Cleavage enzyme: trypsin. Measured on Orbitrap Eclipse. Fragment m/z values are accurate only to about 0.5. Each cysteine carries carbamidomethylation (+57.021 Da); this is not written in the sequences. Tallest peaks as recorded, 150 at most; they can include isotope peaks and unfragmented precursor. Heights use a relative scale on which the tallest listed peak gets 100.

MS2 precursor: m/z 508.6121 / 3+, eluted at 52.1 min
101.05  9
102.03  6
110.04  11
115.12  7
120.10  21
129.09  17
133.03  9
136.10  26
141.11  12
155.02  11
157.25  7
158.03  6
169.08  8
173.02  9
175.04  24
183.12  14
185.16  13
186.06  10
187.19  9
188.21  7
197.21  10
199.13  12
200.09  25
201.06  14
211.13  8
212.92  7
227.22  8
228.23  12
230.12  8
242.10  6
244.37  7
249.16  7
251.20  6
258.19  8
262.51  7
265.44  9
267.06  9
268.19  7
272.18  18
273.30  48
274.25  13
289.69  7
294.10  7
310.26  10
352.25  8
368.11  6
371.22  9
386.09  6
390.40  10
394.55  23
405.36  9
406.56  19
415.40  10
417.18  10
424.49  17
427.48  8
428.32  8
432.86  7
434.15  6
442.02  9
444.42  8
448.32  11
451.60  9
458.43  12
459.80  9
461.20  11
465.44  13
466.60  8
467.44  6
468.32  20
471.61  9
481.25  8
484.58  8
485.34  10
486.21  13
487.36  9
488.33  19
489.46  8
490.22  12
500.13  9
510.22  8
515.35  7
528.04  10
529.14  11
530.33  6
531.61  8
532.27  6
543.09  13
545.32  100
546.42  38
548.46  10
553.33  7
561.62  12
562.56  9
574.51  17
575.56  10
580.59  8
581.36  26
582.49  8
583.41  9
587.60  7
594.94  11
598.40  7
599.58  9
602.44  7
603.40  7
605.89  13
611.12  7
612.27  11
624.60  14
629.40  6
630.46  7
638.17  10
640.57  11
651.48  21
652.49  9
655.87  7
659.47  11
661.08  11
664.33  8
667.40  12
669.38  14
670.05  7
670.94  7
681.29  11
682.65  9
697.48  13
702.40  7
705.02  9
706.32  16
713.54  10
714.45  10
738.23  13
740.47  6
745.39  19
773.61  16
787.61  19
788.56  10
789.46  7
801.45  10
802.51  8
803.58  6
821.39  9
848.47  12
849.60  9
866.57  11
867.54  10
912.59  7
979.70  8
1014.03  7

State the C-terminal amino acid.
R (arginine).

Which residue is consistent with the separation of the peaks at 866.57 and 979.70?
Delta = 113.13; match: leucine or isoleucine (L/I) (residue mass 113.08).

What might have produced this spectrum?
- KFVLYQSLPGSER (prob. 0.99)

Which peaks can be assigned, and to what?
120.10 imm(F); 136.10 imm(Y); 175.04 y1; 258.19 b2-H2O; 273.30 y5^2+; 390.40 b6^2+; 488.33 b4; 489.46 b4 iso1; 545.32 y5; 546.42 y5 iso1; 651.48 b5; 652.49 b5 iso1; 745.39 y7; 866.57 b7; 979.70 b8

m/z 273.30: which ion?
The signal at m/z 273.30 corresponds to y5^2+, namely the last 5 residues (PGSER), charge 2+.

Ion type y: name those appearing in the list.
y1, y5 and y7.